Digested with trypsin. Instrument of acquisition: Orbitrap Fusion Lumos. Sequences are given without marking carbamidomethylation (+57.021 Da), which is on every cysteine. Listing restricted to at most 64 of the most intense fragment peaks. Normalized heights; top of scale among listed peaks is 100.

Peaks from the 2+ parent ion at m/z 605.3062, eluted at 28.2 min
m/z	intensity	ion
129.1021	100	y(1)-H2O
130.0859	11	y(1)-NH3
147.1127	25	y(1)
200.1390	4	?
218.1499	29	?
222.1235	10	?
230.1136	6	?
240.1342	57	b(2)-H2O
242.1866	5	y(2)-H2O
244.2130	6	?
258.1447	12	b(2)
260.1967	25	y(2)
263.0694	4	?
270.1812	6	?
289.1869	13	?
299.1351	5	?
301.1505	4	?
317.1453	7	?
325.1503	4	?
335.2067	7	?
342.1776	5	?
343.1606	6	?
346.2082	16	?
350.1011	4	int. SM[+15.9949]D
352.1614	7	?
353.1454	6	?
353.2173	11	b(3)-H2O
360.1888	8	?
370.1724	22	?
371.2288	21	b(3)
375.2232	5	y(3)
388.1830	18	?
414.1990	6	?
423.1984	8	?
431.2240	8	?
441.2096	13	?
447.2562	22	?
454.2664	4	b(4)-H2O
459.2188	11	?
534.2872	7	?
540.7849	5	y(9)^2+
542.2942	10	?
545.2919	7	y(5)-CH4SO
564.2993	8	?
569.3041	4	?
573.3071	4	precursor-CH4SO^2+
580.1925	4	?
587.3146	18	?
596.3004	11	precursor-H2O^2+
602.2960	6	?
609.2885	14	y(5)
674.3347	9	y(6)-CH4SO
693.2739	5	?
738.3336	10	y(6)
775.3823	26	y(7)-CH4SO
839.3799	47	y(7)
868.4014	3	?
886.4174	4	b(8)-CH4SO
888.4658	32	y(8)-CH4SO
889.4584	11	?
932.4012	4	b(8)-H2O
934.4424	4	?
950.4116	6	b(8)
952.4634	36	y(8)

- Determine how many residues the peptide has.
  10 amino acid residues.

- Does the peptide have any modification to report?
  Yes, the peptide bears oxidation on M7.

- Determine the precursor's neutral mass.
  That works out to 1208.598 Da: (m/z − 1.00728) × 2.

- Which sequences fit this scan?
  EKLTESM[+15.9949]DLK
Certainty: secure
Not ruled out: none close

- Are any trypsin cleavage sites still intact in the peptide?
  Missed cleavages: 1; C-terminal to K2.